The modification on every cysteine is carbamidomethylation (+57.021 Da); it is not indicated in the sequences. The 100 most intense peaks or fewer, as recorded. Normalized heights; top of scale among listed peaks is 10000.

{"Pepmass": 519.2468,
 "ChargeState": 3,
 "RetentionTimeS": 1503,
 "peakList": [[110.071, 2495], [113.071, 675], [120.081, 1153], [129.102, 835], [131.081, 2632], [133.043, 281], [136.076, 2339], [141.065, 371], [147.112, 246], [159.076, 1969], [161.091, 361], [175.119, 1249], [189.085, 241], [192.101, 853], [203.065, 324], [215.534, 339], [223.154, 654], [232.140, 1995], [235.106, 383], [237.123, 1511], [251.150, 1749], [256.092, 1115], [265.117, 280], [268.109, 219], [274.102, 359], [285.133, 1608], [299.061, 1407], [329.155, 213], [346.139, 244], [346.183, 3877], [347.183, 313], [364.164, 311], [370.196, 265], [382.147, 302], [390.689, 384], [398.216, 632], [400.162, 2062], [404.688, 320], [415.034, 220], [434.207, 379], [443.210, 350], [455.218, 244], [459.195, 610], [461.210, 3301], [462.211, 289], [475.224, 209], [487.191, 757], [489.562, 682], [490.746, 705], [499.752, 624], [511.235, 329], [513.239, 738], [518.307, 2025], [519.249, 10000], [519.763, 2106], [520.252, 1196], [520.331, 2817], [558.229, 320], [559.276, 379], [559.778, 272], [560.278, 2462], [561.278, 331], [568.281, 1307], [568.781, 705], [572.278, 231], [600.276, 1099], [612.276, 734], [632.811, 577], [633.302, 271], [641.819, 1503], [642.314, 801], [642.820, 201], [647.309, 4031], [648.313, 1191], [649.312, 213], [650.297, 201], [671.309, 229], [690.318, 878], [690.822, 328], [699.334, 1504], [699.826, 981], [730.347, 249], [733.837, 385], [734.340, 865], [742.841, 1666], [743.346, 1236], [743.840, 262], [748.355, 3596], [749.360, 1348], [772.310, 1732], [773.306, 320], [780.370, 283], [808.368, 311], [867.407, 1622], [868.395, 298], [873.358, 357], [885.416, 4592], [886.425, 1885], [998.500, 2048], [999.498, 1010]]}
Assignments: imm(H) at 110.071 | imm(F) at 120.081 | a2 at 131.081 | b2-18 at 141.065 | b2 at 159.076 | int TS-28 at 161.091 | y1 at 175.119 | int TS at 189.085 | int SD at 203.065 | int HL-28 at 223.154 | y2 at 232.140 | int HL at 251.150 | b3-18 at 256.092 | b3 at 274.102 | int FH at 285.133 | y3-17 at 329.155 | y3 at 346.183 | y3 isotope at 347.183 | int FHL at 398.216 | int DFH at 400.162 | b7^2 at 404.688 | y8-18^2 at 434.207 | y8^2 at 443.210 | b8^2 at 455.218 | y4 at 461.210 | y4 isotope at 462.211 | int SDFH at 487.191 | y9-18^2 at 490.746 | y9^2 at 499.752 | prec-18^3 at 513.239 | prec^3 at 519.249 | b5 at 558.229 | y10-18^2 at 559.276 | y10-18^2 isotope at 559.778 | y5 at 560.278 | y5 isotope at 561.278 | y10^2 at 568.281 | y10^2 isotope at 568.781 | y11-18^2 at 632.811 | y11-17^2 at 633.302 | y11^2 at 641.819 | y6 at 647.309 | y6 isotope at 648.313 | y6 2nd isotope at 649.312 | b6 at 671.309 | y12-18^2 at 690.318 | y12-18^2 isotope at 690.822 | y12^2 at 699.334 | y7-18 at 730.347 | y13-18^2 at 733.837 | y13-17^2 at 734.340 | y13^2 at 742.841 | y13^2 isotope at 743.346 | y7 at 748.355 | y7 isotope at 749.360 | b7 at 808.368 | y8-18 at 867.407 | y8-17 at 868.395 | y8 at 885.416 | y8 isotope at 886.425 | y9 at 998.500 | y9 isotope at 999.498
Suggested sequence: ASDFHLHTSVDNGR
Estimated confidence: 99%
PTMs: none
Calculated monoisotopic mass: 1554.7175 Da
Mass error: +0.7 ppm
Matched intensity: 74%
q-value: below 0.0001
From protein: Voltage-dependent anion-selective channel protein 3 (100120516, A0A7M7GKF6)
Residues: 175-188
Taxon: Nasonia vitripennis
Precursor neutral mass: 1554.719 Da
Residues the ladder does not order: none
Looks chimeric with: YTCTFCGK/2 at m/z 518.72, with y1 at 147.112 | b2 at 265.117 | y3 at 364.164 | y4 at 511.235 | y5 at 612.276 | y6 at 772.310 | y7 at 873.358

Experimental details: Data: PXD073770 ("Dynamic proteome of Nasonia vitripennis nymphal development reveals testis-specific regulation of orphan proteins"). Organism: Nasonia vitripennis. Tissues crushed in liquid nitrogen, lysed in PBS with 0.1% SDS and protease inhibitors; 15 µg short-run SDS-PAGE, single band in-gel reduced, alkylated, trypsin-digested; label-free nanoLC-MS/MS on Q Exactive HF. Digest: trypsin. Note that the instrument was Q Exactive HF.